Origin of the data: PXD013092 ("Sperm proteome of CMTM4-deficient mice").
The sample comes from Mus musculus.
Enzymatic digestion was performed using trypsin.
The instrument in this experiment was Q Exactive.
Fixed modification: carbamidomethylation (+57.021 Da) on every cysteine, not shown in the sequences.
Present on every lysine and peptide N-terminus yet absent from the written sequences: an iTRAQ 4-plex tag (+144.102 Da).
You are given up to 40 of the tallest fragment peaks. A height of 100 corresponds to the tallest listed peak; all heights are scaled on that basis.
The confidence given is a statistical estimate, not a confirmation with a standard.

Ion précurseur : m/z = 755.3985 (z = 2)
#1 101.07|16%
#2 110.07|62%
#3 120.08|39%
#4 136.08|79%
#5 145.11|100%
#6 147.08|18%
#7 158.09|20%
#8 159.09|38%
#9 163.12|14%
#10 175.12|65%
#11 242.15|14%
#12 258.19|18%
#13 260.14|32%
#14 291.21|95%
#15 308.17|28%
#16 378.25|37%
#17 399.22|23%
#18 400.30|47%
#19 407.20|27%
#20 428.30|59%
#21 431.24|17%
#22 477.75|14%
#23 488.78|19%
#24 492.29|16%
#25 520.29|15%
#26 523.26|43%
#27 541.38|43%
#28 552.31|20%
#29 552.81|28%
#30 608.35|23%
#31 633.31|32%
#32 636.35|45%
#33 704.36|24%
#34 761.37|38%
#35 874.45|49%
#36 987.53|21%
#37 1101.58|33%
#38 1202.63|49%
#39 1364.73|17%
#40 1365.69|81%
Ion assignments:
* 175.12 = y1
* 633.31 = y5
* 761.37 = y6
* 874.45 = y7
* 987.53 = y8
* 1101.58 = y9
* 1202.63 = y10
* 308.17 = b1
* 523.26 = b3
* 636.35 = b4
* 158.09 = y1-NH3
* 608.35 = a4
* 101.07 = immonium Q
* 136.08 = immonium Y
* 159.09 = immonium W
* 145.11 = intact tag
Proposed sequence: YTNLLQGWQSR, 99%
Modifications: only the fixed ones
Chemical formula: C65[13C]3H104N19[15N]O19
Matched intensity: 47%
Cleavages seen: 7 of 10
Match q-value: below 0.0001
Organism: Mus musculus
Measured neutral mass: 1508.782 Da